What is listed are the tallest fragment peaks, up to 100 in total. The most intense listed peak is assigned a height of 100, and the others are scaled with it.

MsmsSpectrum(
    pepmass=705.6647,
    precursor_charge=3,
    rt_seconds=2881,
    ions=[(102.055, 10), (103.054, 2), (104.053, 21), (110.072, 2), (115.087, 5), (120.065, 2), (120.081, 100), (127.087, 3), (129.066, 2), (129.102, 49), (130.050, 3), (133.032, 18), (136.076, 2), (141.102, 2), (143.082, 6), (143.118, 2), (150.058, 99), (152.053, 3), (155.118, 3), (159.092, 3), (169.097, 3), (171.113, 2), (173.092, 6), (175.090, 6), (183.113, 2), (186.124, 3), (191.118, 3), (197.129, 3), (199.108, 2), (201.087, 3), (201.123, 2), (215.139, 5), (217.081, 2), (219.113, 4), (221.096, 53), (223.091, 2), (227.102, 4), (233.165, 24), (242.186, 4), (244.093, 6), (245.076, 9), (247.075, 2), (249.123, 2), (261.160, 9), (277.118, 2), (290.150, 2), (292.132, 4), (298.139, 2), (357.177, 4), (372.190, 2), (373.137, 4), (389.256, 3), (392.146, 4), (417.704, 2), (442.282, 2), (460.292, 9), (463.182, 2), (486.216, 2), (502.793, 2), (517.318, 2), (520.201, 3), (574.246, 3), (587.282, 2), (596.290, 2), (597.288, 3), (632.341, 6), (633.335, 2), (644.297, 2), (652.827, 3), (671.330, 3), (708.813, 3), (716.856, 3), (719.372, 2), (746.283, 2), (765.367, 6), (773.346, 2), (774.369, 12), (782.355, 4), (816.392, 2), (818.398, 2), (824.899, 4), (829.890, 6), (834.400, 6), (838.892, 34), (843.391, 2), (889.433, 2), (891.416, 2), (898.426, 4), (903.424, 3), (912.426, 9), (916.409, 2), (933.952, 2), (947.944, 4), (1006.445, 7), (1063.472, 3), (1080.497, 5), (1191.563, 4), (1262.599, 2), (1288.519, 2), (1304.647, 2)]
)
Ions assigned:
y1 150.058
y2 221.096
y3 292.132
b2 261.160
b3 389.256
b4 460.292
b5 517.318
b6 632.341
b7 719.372
b8 834.400
b8++ 417.704
b9 891.416
b10 1006.445
b11 1063.472
b12 1191.563
b12++ 596.290
b13 1304.647
b13++ 652.827
b15++ 716.856
b16++ 774.369
b17++ 838.892
b18++ 912.426
b19++ 947.944
b3-H2O++ 186.124
b4-H2O 442.282
b8-H2O 816.392
b12-H2O++ 587.282
b16-H2O++ 765.367
b17-H2O++ 829.890
b18-H2O++ 903.424
a2 233.165
int(AA-CO) 115.087
int(AG) 129.066
int(AA) 143.082
int(IG-CO) 143.118
int(IG) 171.113
int(FA-CO) 191.118
int(DE-CO) 217.081
int(FA) 219.113
int(LK) 242.186
int(AGD) 244.093
int(DE) 245.076
int(EF-CO) 249.123
int(EF) 277.118
int(FAA) 290.150
int(IGAD) 357.177
int(KAGD) 372.190
int(GADE) 373.137
int(DEF) 392.146
int(ADEF) 463.182
imm E 102.055
imm M 104.053
imm F 120.081
Ranking:
1) FLKAGDSDGDGKIGADEFAAM (0.99)
Modifications: none
Chemical formula: C91H139N23O33S
Calculated mass: 2113.9626 Da
Mass error: +4.6 ppm
From protein: Parvalbumin (D2KQG1)
Neutral mass: 2113.972 Da

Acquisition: Material from Siniperca chuatsi was analysed. The study profiles the peptidome of Chouguiyu, a traditional fermented mandarin fish, after 0, 4 and 8 days of fermentation, with three samples per time point. It aims to identify ACE inhibitory peptides, their precursor proteins, and the microbes whose proteases may form them. Sample details: material: fermented fish (Chouguiyu); treatment: spontaneous fermentation; time: 8 days fermentation; extract: peptide extract (0.01 M HCl, ethanol deproteinised). Take into account that no protease digestion was applied to these peptides. Acquired on Q Exactive HF with HCD.